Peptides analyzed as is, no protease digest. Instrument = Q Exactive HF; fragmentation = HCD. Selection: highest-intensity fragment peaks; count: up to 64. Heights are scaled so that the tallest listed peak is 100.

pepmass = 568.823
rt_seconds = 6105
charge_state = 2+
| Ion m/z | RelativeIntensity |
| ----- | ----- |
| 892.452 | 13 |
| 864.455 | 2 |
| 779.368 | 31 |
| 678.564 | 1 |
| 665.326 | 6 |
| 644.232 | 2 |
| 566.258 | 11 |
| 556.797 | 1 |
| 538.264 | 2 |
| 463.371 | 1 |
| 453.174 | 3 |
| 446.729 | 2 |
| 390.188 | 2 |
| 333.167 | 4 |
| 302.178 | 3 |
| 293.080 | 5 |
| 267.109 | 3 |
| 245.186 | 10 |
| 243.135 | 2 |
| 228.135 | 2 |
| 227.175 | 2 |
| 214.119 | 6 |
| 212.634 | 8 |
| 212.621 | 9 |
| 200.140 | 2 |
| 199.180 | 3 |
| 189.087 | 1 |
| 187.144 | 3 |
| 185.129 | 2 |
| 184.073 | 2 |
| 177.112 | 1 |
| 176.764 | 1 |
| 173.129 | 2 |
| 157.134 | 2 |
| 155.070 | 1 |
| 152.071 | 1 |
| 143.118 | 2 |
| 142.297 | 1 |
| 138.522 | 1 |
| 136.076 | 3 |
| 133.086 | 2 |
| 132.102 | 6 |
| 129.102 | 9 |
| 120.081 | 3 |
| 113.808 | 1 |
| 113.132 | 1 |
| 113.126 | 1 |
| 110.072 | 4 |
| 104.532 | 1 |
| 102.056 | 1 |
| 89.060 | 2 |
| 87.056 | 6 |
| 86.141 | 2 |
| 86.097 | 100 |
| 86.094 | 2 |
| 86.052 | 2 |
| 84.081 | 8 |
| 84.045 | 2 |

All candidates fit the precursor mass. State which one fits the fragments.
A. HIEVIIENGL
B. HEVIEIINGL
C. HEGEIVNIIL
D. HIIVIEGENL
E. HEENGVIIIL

HEGEIVNIIL, candidate C.

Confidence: near certain, 99%
Peak assignments: 86.097: L/I immonium, 779.368: b7, 892.452: b8, 566.258: b5, 245.186: y2, 87.056: N immonium, 132.102: y1, 214.119: internal VN, 665.326: b6, 333.167: b6++, 110.072: H immonium, 267.109: b2, 453.174: b4, 228.135: internal NI, 200.140: internal NI-CO, 864.455: a8, 390.188: b7++, 84.045: E-H2O immonium, 243.135: internal EI, 538.264: a5, 227.175: y2-H2O, 446.729: b8++, 102.056: E immonium